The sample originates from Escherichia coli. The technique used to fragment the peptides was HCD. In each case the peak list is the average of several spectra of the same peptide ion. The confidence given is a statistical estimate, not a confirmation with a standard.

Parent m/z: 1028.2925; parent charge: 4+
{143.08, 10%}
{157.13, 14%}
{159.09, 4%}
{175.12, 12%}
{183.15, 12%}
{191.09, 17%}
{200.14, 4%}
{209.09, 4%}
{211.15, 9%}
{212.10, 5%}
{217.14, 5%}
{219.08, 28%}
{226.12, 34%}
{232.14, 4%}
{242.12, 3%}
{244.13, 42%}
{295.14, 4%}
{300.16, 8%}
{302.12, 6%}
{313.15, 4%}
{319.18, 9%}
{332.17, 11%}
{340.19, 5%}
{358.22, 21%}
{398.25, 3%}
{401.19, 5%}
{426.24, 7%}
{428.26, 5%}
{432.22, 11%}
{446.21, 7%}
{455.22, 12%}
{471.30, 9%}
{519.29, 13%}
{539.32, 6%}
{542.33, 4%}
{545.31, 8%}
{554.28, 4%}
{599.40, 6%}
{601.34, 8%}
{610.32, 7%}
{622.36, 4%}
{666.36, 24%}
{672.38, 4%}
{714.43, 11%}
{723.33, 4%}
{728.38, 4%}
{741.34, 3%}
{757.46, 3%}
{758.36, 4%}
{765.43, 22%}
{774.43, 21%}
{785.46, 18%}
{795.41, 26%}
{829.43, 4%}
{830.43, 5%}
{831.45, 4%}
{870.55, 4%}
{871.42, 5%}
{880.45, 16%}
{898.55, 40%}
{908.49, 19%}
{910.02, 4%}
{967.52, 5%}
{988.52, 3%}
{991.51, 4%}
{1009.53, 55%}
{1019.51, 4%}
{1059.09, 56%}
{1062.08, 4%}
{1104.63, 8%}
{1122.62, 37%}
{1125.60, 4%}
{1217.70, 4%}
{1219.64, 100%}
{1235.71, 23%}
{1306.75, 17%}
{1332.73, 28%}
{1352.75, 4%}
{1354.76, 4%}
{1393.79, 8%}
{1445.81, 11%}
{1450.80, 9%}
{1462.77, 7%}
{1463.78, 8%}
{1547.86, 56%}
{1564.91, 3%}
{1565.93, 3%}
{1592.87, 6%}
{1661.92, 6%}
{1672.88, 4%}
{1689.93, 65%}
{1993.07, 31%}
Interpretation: EGLAHLMLATLDHGDTVLVPN(+0.98)PSYPIHIYGAVIAGAQVR (0.60); none of these (0.40)
Assigned peaks: {"y(1)": 175.12, "b(3)": 300.16, "y(10)++": 471.30, "b(10)++": 519.29, "y(6)": 601.34, "y(7)": 714.43, "y(15)-NH3++": 774.43, "b(16)-H2O++": 829.43, "b(10)-H2O": 1019.51, "y(11)": 1104.63, "y(12)": 1217.70, "y(13)": 1354.76, "y(14)-NH3": 1450.80, "y(15)-NH3": 1547.86, "y(15)": 1564.91, "y(15) isotope": 1565.93, "b(32)-H2O++": 1689.93}